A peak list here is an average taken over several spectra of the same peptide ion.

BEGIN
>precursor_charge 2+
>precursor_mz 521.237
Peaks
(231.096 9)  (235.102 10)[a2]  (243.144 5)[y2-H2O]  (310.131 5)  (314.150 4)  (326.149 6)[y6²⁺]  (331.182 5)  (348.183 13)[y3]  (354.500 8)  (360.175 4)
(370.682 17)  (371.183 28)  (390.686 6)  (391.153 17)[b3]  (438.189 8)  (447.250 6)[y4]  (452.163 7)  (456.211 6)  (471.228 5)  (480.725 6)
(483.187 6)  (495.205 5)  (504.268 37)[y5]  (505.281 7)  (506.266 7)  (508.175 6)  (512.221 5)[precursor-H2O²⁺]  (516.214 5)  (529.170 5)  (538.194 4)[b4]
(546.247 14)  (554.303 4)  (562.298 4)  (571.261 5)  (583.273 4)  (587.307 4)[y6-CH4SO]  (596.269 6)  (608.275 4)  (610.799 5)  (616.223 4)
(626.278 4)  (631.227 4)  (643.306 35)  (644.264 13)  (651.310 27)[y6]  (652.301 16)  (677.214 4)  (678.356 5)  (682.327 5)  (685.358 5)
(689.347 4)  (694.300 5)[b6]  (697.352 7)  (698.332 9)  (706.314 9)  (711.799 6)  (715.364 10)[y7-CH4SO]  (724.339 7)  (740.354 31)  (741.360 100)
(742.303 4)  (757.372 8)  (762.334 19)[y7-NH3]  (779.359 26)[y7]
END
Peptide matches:
#1 DFQM[+15.9949]GVSNK (very high, 99%)
Modifications: oxidation on M4 | Chemical formula: C43H68N12O16S | Share of listed intensity explained: 29% | Backbone bonds with an ion: 5 of 8

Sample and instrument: The biological material was derived from Zea mays. Fragmentation technique: CID.